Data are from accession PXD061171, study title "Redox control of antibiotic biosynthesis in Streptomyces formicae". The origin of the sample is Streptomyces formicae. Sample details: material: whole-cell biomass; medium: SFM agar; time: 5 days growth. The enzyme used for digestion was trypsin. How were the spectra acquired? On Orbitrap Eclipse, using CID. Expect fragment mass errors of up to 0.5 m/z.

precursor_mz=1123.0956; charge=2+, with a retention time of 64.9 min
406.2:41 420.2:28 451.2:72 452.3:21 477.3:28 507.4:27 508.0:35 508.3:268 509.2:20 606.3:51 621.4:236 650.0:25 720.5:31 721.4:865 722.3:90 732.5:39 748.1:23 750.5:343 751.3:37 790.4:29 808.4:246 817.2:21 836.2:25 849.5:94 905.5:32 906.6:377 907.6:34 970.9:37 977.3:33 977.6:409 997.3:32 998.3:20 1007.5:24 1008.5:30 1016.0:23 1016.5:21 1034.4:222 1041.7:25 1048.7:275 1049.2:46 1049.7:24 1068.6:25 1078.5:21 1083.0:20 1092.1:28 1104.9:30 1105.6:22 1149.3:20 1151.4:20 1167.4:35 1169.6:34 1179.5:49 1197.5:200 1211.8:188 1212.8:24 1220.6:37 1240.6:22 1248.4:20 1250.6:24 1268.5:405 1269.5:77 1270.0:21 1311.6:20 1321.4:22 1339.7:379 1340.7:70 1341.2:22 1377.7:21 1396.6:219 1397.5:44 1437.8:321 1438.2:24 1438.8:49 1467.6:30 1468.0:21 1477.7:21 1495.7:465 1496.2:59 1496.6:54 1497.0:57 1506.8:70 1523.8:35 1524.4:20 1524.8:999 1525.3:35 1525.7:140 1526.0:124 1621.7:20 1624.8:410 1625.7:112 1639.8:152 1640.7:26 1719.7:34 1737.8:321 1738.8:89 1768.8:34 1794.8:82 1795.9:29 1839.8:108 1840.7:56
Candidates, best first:
1) [TMTpro]-TAEDSPEYAAGVEIGK[TMTpro], probability 99%
Chemical formula: C86[13C]14H159N19[15N]4O34; Theoretical neutral mass: 2244.1771 Da; Precursor mass error: -0.2 ppm; Explained intensity: 84%; Bond coverage: 15 of 15; Residues the ladder does not order: none
Fragment matches:
- y12+, 1524.8
- b4+, 721.4
- b12+, 1495.7
- b13+, 1624.8
- y7+, 977.6
- b9+, 1268.5
- b10+, 1339.7
- y6+, 906.6
- y4+, 750.5
- y11+, 1437.8
- b14+, 1737.8
- y8+, 1048.7
- y2+, 508.3
- b5+, 808.4
- y3+, 621.4
- b7+, 1034.4
- b11+, 1396.6
- b8+, 1197.5
- y9+, 1211.8
- y13+, 1639.8
- b13+ isotope, 1625.7
- y15+, 1839.8
- y5+, 849.5
- b4+ isotope, 722.3
- b14+ isotope, 1738.8
- b15+, 1794.8
- b9+ isotope, 1269.5
- y1+, 451.2
- y12-H2O+, 1506.8
- y15+ isotope, 1840.7
- b8-H2O+, 1179.5
- b11+ isotope, 1397.5
- b1+, 406.2
- y4-H2O+, 732.5
- y4+ isotope, 751.3
- b14-H2O+, 1719.7
- a8+, 1169.6
- y6+ isotope, 907.6
- b6+, 905.5
- b5-H2O+, 790.4
- b15+ isotope, 1795.9
- b2+, 477.3
- y13+ isotope, 1640.7
- y9+ isotope, 1212.8
- b9-H2O+, 1250.6
- a9+, 1240.6
- b12-H2O+, 1477.7
- b7-H2O+, 1016.5
- y1+ isotope, 452.3
- a10+, 1311.6
- y2+ isotope, 509.2